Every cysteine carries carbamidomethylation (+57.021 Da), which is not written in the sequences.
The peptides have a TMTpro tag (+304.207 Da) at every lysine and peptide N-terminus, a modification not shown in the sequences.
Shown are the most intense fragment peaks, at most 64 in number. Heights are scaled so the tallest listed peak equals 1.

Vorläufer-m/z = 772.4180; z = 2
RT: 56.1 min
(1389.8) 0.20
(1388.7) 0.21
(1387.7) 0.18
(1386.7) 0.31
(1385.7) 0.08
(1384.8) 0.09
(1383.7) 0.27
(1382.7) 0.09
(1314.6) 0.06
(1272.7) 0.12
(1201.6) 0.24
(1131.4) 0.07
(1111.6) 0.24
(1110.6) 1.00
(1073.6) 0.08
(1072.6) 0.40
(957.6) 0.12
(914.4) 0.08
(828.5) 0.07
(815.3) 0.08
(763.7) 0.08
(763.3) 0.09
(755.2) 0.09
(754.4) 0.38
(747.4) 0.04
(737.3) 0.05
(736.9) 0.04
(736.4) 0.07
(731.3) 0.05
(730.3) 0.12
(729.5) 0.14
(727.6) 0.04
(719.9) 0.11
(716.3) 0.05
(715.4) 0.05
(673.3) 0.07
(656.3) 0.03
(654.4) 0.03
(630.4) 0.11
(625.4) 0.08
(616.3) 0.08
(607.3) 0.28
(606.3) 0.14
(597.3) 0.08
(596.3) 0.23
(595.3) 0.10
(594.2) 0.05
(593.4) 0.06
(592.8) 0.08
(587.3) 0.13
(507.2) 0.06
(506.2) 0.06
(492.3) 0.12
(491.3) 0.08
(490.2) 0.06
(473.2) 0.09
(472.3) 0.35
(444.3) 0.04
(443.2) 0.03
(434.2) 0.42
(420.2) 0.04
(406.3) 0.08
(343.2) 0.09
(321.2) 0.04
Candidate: EPVVVEDEAPR
Confidence in the match: confident, 99%
Chemical formula: C61[13C]7H111N15[15N]2O23; Precursor error: +0.0 ppm; Intensity explained: 47%; Backbone bonds with an ion: 8 of 10; Measured neutral mass: 1542.821 Da; Stretches of unproven order: P2-V3, P10-R11
Labelled peaks: [(343.2, "y3"), (406.3, "a1"), (434.2, "b1"), (472.3, "y4"), (473.2, "y4 13C"), (587.3, "y5"), (630.4, "b3"), (716.3, "y6"), (729.5, "b4"), (763.3, "parent-H2O++"), (815.3, "y7"), (828.5, "b5"), (914.4, "y8"), (957.6, "b6"), (1072.6, "b7"), (1073.6, "b7 13C"), (1110.6, "y10"), (1111.6, "y10 13C"), (1201.6, "b8"), (1272.7, "b9")]

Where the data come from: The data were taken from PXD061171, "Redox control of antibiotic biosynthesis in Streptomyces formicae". organism=Streptomyces formicae. Conditions of this sample: material: whole-cell biomass; medium: SFM agar; time: 5 days growth. Protease for the digest: trypsin. MS instrument: Orbitrap Eclipse | fragmentation: CID. Fragment masses are of low resolution, good to about 0.5 m/z.